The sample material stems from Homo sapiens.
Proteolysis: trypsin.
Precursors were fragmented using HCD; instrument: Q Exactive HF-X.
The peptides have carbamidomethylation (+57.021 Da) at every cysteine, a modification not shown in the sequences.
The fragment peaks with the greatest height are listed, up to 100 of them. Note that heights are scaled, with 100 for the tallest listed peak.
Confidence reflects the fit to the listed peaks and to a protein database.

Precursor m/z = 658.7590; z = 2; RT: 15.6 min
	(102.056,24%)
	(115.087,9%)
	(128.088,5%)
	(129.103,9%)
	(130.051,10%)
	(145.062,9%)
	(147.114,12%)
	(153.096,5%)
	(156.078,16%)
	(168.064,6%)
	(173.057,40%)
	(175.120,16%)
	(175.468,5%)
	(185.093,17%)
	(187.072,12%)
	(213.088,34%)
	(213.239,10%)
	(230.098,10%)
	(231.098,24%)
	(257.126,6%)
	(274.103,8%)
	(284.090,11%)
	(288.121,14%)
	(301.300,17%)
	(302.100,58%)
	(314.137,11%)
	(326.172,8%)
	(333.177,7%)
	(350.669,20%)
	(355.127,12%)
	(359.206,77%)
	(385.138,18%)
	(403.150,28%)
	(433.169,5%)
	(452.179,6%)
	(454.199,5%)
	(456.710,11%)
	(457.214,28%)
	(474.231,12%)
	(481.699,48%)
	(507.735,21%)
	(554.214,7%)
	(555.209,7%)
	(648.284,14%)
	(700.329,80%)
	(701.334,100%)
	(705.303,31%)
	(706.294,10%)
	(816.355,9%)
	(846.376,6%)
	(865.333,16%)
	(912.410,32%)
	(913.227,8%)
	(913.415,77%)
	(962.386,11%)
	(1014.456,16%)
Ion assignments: imm. E (102.056) | y1 (175.120) | a2 (213.088) | b3 (355.127) | y7²⁺ (433.169) | b4 (452.179) | y8²⁺ (481.699) | y5 (648.284) | y6 (705.303) | y7 (865.333) | y8 (962.386)
Proposed peptides:
- [-17.0265]-QENPCGPCSER [confident, 98%]
Theoretical neutral mass: 1315.4921 Da | Bonds covered: 5 of 10 | Protein match: Isoform VEGF165 of Vascular endothelial growth factor A, long form (VEGFA, P15692-4) | Position in protein: 139-149 | Measured neutral mass: 1315.503 Da